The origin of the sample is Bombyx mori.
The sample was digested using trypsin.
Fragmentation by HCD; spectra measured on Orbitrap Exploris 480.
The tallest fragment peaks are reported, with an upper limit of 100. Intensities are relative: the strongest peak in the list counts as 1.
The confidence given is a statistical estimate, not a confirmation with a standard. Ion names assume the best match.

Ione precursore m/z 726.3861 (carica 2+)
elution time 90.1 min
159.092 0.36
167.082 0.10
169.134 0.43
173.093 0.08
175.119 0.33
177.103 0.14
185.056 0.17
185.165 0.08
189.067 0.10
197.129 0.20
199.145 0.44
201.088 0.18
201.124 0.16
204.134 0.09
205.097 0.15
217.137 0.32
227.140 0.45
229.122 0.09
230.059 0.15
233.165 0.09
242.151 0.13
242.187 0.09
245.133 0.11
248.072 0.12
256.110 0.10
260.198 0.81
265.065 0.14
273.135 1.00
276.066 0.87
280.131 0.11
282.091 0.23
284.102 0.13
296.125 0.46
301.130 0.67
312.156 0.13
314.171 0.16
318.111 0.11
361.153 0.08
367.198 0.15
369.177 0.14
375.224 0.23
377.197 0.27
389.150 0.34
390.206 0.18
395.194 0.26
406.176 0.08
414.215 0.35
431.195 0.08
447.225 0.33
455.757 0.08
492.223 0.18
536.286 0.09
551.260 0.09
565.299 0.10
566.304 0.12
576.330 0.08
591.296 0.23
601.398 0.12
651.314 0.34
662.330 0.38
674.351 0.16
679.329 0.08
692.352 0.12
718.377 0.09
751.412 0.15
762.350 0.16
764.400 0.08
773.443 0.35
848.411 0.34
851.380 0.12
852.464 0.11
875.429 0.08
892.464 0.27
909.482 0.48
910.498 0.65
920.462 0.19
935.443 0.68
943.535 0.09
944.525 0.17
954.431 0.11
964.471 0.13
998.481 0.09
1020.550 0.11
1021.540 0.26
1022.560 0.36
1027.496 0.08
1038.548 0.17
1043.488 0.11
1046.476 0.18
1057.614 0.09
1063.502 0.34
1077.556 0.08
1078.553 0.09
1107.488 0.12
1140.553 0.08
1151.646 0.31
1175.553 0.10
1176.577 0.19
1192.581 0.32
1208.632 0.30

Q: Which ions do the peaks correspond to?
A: y2 +LK at 260.198 | y3 +D at 375.224 | y5 +LL at 601.398 | y7 +GD at 773.443 | y8 +H at 910.498 | y8^2 at 455.757 | y9 +Q at 1038.548 | y10 +L at 1151.646 | y10^2 at 576.330 | b2 +NW at 301.130 | b3 +L at 414.215 | b5 +QH at 679.329 | b7 +GD at 851.380 | b8 +L at 964.471 | b9 +L at 1077.556 | b10 +D at 1192.581 | y2-H2O at 242.187 | y9-H2O at 1020.550 | y9-NH3 at 1021.540 | b2-NH3 at 284.102 | b10-NH3 at 1175.553 | a2 at 273.135 | immonium W at 159.092 | b9 13C at 1078.553

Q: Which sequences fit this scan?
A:
* NWLQHGDLLDLK (prob. 99%)